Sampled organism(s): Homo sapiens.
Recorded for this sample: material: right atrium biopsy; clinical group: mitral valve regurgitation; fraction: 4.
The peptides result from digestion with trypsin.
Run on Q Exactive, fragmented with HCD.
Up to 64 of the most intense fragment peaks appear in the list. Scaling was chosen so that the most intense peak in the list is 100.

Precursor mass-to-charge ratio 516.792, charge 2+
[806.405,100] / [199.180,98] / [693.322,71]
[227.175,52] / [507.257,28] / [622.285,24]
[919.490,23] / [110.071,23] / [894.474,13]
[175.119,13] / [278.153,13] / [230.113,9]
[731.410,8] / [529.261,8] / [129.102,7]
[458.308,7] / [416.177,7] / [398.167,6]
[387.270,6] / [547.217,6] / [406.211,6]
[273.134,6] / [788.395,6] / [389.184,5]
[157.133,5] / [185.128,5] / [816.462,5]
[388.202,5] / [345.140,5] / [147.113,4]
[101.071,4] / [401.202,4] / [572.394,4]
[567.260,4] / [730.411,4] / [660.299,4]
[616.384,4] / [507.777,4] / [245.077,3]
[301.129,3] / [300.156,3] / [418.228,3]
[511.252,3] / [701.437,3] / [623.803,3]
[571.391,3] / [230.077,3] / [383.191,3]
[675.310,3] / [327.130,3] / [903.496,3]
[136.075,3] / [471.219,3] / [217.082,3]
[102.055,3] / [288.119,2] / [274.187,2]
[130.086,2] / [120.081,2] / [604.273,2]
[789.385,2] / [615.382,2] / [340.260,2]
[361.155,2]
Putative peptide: ILIADTQMK
Match probability: 0.99
Elemental formula: C45H81N11O14S
Calculated monoisotopic mass: 1031.5685 Da
Explained intensity: 75%
Bond coverage: 8 of 8
Precursor neutral mass: 1031.569 Da
Matched peaks:
- Imm-Q, 101.07
- y1-H2O, 129.10
- y1-NH3, 130.09
- y1, 147.11
- internal IA-CO, 157.13
- internal IA, 185.13
- a2, 199.18
- internal DT, 217.08
- b2, 227.18
- internal TQ, 230.11
- y2, 278.15
- internal ADT, 288.12
- internal IAD, 300.16
- internal DTQ-H2O, 327.13
- b3, 340.26
- internal DTQ, 345.14
- internal TQM, 361.16
- y3-H2O, 388.20
- y3-NH3, 389.18
- internal IADT, 401.20
- y3, 406.21
- internal ADTQ, 416.18
- y4, 507.26
- y5-H2O, 604.27
- y5, 622.29
- y6-H2O, 675.31
- y6, 693.32
- y7-H2O, 788.40
- y7-NH3, 789.39
- y7, 806.41
- y8, 919.49